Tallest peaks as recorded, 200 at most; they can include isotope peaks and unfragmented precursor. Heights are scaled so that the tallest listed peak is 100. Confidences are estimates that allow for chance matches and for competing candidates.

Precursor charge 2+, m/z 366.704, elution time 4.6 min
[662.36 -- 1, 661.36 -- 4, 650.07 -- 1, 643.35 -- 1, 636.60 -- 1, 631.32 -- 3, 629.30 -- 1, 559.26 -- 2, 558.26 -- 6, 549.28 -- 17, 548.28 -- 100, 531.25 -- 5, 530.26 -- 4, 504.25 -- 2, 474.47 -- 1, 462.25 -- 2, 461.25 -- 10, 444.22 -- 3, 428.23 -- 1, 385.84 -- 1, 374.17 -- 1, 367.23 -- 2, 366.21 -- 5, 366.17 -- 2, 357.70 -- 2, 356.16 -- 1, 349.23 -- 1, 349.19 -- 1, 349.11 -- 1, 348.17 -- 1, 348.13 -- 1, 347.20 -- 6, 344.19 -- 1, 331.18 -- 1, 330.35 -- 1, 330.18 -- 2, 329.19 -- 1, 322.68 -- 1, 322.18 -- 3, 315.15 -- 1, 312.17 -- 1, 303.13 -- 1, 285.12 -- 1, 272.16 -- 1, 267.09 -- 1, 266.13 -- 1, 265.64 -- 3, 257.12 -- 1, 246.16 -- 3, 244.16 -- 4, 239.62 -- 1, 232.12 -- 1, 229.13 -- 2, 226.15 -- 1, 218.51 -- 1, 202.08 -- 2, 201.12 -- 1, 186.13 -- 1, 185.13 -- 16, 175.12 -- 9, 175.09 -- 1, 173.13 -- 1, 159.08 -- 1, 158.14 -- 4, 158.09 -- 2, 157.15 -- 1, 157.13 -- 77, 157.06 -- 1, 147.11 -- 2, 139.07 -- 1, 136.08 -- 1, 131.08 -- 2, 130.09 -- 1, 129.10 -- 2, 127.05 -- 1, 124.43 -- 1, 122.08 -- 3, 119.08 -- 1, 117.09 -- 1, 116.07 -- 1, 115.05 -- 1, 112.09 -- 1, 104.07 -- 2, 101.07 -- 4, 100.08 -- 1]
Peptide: ALSNTAR (0.99)
Elemental formula: C29H53N11O11
Theoretical neutral mass: 731.3926 Da
Intensity explained: 81%
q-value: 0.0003
Neutral mass: 731.393 Da
Fragment assignments: 112.09 imm R-NH3, 157.13 a2, 158.09 y1-NH3, 158.14 a2 M+1, 173.13 internal LS-CO, 175.12 y1, 185.13 b2, 186.13 b2 M+1, 201.12 internal LS, 202.08 internal SN, 229.13 y2-NH3, 244.16 a3, 246.16 y2, 265.64 y5-H2O++, 266.13 y5-NH3++, 272.16 b3, 285.12 internal SNT-H2O, 303.13 internal SNT, 322.18 y6-H2O++, 329.19 y3-H2O, 330.18 y3-NH3, 347.20 y3, 357.70 prec-H2O++, 374.17 internal SNTA, 444.22 y4-NH3, 461.25 y4, 462.25 y4 M+1, 530.26 y5-H2O, 531.25 y5-NH3, 548.28 y5, 549.28 y5 M+1, 643.35 y6-H2O, 661.36 y6, 662.36 y6 M+1

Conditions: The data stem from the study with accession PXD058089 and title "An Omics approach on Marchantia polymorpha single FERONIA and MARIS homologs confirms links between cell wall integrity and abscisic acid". Sample: Marchantia polymorpha. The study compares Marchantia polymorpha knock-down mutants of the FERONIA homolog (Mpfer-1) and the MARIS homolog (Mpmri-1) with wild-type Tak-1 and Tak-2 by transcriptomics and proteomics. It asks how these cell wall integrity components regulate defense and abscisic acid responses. The peptides come from proteins digested with trypsin. Instrument: Q Exactive Plus, HCD.